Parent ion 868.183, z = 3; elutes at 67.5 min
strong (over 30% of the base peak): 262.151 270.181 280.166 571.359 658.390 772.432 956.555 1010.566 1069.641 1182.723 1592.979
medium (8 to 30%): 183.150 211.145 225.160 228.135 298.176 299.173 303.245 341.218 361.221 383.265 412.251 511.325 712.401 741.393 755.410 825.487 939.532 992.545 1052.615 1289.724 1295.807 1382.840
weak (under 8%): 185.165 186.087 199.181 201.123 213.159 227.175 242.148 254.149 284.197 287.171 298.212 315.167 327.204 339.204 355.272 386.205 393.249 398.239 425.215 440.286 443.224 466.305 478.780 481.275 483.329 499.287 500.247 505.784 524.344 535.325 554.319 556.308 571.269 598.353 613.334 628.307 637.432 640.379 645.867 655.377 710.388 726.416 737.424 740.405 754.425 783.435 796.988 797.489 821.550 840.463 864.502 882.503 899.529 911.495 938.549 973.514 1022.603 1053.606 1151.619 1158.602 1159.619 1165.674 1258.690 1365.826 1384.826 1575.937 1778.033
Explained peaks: {"y(2) +SR": 262.151, "y(3) +V": 361.221, "y(5) +PL": 571.359, "y(6) +S": 658.390, "y(7) +N": 772.432, "y(8) +K[Propionyl]": 956.555, "y(8)^2": 478.780, "y(9) +L": 1069.641, "y(9)^2": 535.325, "y(10) +L": 1182.723, "y(11) +L": 1295.807, "y(12) +S": 1382.840, "y(14) +PL": 1592.979, "y(14)^2": 796.988, "b(3) +VAV": 270.181, "b(4) +L": 383.265, "b(5) +G": 440.286, "b(6) +A": 511.325, "b(7) +S": 598.353, "b(8) +G": 655.377, "b(9) +G": 712.401, "b(10) +I": 825.487, "b(11) +G": 882.503, "b(12) +Q": 1010.566, "y(6)-18": 640.379, "y(7)-18": 754.425, "y(7)-17": 755.410, "y(8)-18": 938.549, "y(8)-17": 939.532, "y(9)-17": 1052.615, "y(12)-17": 1365.826, "y(14)-17": 1575.937, "b(11)-18": 864.502, "b(12)-18": 992.545, "b(15)-18": 1289.724, "a(4)": 355.272, "a(6)": 483.329, "a(10)": 797.489, "int. PL-28": 183.150, "int. VL-28": 185.165, "int. GQ": 186.087, "int. LL-28": 199.181, "int. LS": 201.123, "int. PL": 211.145, "int. VL": 213.159, "int. LL": 227.175, "int. GGI": 228.135, "int. LGA": 242.148, "int. PLS-18": 280.166, "int. AVL": 284.197, "int. PLS": 298.176, "int. LK[Propionyl]": 298.212, "int. K[Propionyl]N": 299.173, "int. SGGI": 315.167, "int. QPL": 339.204, "int. AVLG": 341.218, "int. K[Propionyl]NS": 386.205, "int. LK[Propionyl]NS": 499.287, "int. PLSLL": 524.344, "int. PLSLLL": 637.432}
Potential peptides:
1. VAVLGASGGIGQPLSLLLK[Propionyl]NSPLVSR	probable
Molecular formula: C117H204N32O34; Calculated mass: 2601.5218 Da; Share of listed intensity explained: 81%; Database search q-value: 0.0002; Neutral mass: 2601.527 Da

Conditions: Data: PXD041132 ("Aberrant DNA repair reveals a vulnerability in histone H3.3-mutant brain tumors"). The sample was sourced from Homo sapiens. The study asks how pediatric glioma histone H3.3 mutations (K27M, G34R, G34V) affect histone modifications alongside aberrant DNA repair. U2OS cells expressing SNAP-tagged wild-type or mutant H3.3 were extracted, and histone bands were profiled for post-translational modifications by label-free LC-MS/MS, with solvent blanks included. Recorded for this sample: run type: blank. Proteins were subjected to digestion with trypsin. How were the spectra acquired? On Q Exactive HF, using HCD.